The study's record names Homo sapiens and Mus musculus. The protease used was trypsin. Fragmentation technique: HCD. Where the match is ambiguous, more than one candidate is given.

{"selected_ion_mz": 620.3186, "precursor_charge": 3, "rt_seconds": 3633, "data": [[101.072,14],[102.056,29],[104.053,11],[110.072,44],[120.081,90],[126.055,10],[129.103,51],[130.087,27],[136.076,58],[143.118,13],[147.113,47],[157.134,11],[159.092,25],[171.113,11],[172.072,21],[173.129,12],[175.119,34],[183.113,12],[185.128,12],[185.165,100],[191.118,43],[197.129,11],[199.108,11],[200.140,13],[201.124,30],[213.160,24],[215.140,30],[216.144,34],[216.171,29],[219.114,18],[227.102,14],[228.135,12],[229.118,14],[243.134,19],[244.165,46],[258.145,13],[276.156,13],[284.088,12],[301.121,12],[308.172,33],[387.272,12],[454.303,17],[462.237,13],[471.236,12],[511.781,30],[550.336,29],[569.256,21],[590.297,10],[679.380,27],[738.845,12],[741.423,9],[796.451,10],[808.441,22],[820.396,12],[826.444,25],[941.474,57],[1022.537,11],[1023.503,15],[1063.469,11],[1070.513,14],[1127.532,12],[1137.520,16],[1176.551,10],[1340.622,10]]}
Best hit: VIAVHYLDQTEQWEK
Confidence: 99%
Elemental formula: C85H127N21O26; Theoretical neutral mass: 1857.9261 Da; Precursor mass error: +4.2 ppm; Matched intensity: 38%; Backbone bonds with an ion: 9 of 14; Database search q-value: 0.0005; Species: Mus musculus
Fragment ions: 101.072 imm(Q), 102.056 imm(E), 110.072 imm(H), 129.103 y1-H2O, 130.087 y1-NH3, 136.076 imm(Y), 147.113 y1, 159.092 imm(W), 185.165 a2, 213.160 b2, 258.145 y2-H2O, 276.156 y2, 308.172 int(AVH), 462.237 y3, 471.236 int(AVHY), 590.297 y4, 738.845 y11^2+, 820.396 y6, 1022.537 b9-NH3, 1063.469 y8, 1176.551 y9